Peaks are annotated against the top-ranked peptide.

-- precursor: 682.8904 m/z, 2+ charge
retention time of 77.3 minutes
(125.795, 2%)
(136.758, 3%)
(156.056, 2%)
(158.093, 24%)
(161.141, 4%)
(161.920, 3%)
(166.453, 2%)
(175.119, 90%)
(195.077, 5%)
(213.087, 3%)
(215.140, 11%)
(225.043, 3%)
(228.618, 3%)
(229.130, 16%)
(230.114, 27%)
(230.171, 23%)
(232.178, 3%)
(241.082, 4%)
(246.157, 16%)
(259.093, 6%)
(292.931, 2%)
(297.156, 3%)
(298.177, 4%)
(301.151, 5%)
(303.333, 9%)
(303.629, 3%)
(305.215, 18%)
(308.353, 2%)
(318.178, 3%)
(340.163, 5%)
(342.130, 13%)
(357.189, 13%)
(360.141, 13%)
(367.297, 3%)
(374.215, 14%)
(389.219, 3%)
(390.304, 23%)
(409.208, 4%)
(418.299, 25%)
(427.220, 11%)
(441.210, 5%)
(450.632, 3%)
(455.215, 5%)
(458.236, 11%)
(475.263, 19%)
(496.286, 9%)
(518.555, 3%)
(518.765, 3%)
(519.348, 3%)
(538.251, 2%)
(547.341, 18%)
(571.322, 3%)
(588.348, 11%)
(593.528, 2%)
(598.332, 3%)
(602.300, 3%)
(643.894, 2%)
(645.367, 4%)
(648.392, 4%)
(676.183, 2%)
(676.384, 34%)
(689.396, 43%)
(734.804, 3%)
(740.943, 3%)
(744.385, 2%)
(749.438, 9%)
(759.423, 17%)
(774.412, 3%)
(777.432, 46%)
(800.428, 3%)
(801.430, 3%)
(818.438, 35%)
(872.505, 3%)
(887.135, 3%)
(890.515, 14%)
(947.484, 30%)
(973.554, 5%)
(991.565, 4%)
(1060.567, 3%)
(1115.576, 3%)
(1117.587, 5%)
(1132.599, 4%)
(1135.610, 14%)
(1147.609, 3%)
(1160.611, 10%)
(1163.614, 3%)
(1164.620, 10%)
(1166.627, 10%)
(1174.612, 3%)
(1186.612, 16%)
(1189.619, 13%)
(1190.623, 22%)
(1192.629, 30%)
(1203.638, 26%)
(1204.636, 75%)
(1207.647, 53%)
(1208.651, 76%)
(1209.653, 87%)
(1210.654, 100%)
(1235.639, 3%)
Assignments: 175.119 = y1, 246.157 = y2, 374.215 = y3, 475.263 = y4, 588.348 = y5, 689.396 = y6, 818.438 = y7, 947.484 = y8, 418.299 = b1, 547.341 = b2, 676.384 = b3, 777.432 = b4, 890.515 = b5, 991.565 = b6, 158.093 = y1-NH3, 229.130 = y2-NH3, 357.189 = y3-NH3, 458.236 = y4-NH3, 571.322 = y5-NH3, 800.428 = y7-H2O, 759.423 = b4-H2O, 872.505 = b5-H2O, 973.554 = b6-H2O, 390.304 = a1, 519.348 = a2, 648.392 = a3, 749.438 = a4, 301.151 = internal TQA, 342.130 = internal EET-H2O, 360.141 = internal EET, 305.215 = tag ion
Best match: (+304.21)-IEETITQAR - high, 99%
PTMs: a TMTpro tag on the N-terminus
Theoretical neutral mass: 1363.7632 Da
Share of listed intensity explained: 43%
Backbone bonds with an ion: 8 of 8
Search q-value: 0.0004
Observed mass: 1363.766 Da

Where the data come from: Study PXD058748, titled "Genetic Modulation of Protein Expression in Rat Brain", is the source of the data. The analysed material came from Rattus norvegicus. The sample: material: whole brain. Peptides were produced with trypsin as the protease. Setup: Orbitrap Fusion, HCD.